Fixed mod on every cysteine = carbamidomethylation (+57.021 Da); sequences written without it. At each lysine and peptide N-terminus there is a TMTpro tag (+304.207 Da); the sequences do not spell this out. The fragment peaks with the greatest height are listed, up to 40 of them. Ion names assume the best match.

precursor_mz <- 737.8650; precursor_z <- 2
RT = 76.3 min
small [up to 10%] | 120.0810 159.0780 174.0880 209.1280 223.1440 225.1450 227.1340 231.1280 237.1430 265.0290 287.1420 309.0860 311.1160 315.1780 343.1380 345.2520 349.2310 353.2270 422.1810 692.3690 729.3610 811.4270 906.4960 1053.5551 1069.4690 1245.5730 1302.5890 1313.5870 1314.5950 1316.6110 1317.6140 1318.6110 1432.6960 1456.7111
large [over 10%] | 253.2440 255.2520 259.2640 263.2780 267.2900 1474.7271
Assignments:
| m/z | ion |
|---|---|
| 422.1810 | y_3 |
| 1069.4690 | y_9 |
| 811.4270 | b_5 |
| 1053.5551 | b_7 |
| 906.4960 | b_6-H2O |
| 729.3610 | parent-NH3++ |
| 1474.7271 | parent |
| 120.0810 | Imm-F |
Candidate: TNGFSLESCR
Certainty: 90%
Modified residues: only the fixed ones | Formula: C55[13C]7H100N16[15N]2O21S | Calculated monoisotopic mass: 1473.7207 Da | Share of listed intensity explained: 36% | Bonds covered: 3 of 9 | Order taken from the database: N2-S5, L6-E7, S8-R10

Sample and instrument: The material is from Cricetulus griseus. Recorded for this sample: run type: fraction series; strain: CHO-K1 GS; material: cells; extract: tryptic peptides, high pH reversed-phase fraction; fraction: fraction 3. The digesting enzyme was trypsin. Acquisition instrument: timsTOF Pro.